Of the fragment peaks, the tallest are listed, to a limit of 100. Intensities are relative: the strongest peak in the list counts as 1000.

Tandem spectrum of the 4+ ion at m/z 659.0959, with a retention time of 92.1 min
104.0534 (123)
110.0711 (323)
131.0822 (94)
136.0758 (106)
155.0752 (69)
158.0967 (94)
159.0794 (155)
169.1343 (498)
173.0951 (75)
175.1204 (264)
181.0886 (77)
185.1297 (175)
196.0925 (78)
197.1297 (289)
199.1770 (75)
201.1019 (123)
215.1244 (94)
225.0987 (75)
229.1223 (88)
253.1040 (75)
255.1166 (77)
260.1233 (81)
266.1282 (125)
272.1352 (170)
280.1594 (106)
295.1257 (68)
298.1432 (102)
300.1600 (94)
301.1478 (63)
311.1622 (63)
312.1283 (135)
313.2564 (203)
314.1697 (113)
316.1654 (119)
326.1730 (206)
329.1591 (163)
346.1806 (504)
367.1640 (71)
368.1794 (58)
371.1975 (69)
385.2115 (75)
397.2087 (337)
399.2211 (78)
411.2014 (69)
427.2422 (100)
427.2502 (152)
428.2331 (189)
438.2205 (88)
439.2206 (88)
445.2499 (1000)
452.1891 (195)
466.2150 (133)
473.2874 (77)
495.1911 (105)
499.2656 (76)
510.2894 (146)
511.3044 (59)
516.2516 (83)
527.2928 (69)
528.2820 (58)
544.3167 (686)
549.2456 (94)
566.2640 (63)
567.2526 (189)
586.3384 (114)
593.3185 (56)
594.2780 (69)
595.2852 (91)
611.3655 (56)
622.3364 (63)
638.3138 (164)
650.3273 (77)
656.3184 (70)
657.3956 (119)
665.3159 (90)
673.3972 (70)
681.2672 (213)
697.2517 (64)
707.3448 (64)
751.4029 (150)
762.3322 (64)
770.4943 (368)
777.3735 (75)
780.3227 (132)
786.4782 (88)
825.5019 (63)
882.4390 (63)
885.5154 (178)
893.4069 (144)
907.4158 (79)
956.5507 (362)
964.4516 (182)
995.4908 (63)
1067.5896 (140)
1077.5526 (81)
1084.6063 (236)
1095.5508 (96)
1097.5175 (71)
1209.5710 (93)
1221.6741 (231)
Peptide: TGTPVEALMAIVNDHQADLLVVGNR (confidence 0.99)
Chemical formula: C113H189N33O37S
Calculated mass: 2632.3643 Da
Mass error: -3.7 ppm
Matched intensity: 59%
Bond coverage: 14 of 24
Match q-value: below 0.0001
Organism: Corynebacterium glutamicum
Precursor neutral mass: 2632.354 Da
Order not shown by the fragments: T1-G2, P4-A7, M9-D14, G23-N24
Assignments:
- 104.0534: imm(M)
- 110.0711: imm(H)
- 131.0822: a2
- 159.0794: b2
- 169.1343: int PV-CO
- 175.1204: y1
- 185.1297: int AL
- 197.1297: int PV
- 260.1233: b3
- 272.1352: y2-NH3
- 314.1697: int EAL
- 316.1654: int ALM
- 326.1730: int PVE
- 329.1591: y3-NH3
- 346.1806: y3
- 397.2087: int PVEA
- 427.2422: y4-H2O
- 428.2331: y4-NH3
- 445.2499: y4
- 452.1891: int DHQA
- 495.1911: int NDHQ
- 510.2894: int PVEAL
- 527.2928: y5-NH3
- 544.3167: y5
- 622.3364: y17 3+
- 638.3138: b7-H2O
- 656.3184: b7
- 657.3956: y6
- 751.4029: b8-H2O
- 770.4943: y7
- 882.4390: b9-H2O
- 885.5154: y8
- 956.5507: y9
- 1067.5896: y10-NH3
- 1084.6063: y10
- 1221.6741: y11

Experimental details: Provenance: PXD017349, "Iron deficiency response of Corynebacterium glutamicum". The analysed material came from Corynebacterium glutamicum ATCC 13032. Sample details: strain: ATCC 13032; genotype: wild type; material: cells; medium: glucose minimal medium; time: late exponential phase; treatment: regular iron; dose: 36 µM iron. Protein digestion was performed with trypsin. Acquisition instrument: TripleTOF 6600.